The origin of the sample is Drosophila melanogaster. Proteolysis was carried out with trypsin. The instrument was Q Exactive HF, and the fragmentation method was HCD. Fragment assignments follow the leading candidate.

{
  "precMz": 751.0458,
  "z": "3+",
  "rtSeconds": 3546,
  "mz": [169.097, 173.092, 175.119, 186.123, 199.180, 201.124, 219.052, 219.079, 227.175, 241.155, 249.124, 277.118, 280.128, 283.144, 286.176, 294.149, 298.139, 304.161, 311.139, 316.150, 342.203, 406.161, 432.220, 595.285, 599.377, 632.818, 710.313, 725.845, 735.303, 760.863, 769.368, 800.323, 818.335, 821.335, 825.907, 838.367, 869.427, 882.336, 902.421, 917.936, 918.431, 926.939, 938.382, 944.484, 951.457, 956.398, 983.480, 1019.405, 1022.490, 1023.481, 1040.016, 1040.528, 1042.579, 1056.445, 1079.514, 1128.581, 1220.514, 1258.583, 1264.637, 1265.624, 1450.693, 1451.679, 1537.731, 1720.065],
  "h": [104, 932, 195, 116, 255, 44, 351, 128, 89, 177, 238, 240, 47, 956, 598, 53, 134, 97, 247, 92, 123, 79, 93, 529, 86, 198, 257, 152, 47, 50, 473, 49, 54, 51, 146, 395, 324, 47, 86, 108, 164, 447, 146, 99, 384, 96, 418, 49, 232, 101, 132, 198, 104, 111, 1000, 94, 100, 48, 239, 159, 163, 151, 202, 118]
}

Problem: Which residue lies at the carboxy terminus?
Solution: Residue: arginine (R).

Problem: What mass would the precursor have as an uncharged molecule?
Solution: 2250.116 Da, which is the difference m/z − 1.00728 multiplied by 3.

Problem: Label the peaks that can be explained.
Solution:
175.119	y1 +R
304.161	y2 +E
432.220	y3 +Q
595.285	y4 +Y
710.313	y5 +D
838.367	y6 +Q
951.457	y7 +L
1022.490	y8 +A
1079.514	y9 +G
1264.637	y10 +K[+57.0215]
632.818	y10(2+)
1450.693	y12 +GE
725.845	y12(2+)
1537.731	y13 +S
769.368	y13(2+)
825.907	y14(2+) +L
869.427	y15(2+) +S
926.939	y16(2+) +D
983.480	y17(2+) +L
1040.016	y18(2+) +L
173.092	b2 +TA
286.176	b3 +L
821.335	y6-NH3
760.863	y13-NH3(2+)
917.936	y16-H2O(2+)
918.431	y16-NH3(2+)
199.180	LL-CO internal
201.124	SL internal
227.175	LL internal
298.139	LDS-H2O internal
316.150	LDS internal
342.203	LLD internal

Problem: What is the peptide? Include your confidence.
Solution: TALLDSLSGEK[+57.0215]GALQDYQER
How sure: very likely, 90%

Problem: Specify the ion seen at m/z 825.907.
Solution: The peak at m/z 825.907 is assigned to y14(2+), which represents the last 14 residues (LSGEKGALQDYQER), charge 2+.

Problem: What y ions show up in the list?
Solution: y1, y2, y3, y4, y5, y6, y7, y8, y9, y10, y12, y13, y14, y15, y16, y17 and y18.

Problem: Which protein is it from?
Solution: Myosin heavy chain, muscle (Mhc, P05661), residues 884 to 903; number of other genes with the same peptide: 2.

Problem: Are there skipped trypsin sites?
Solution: Zero missed sites.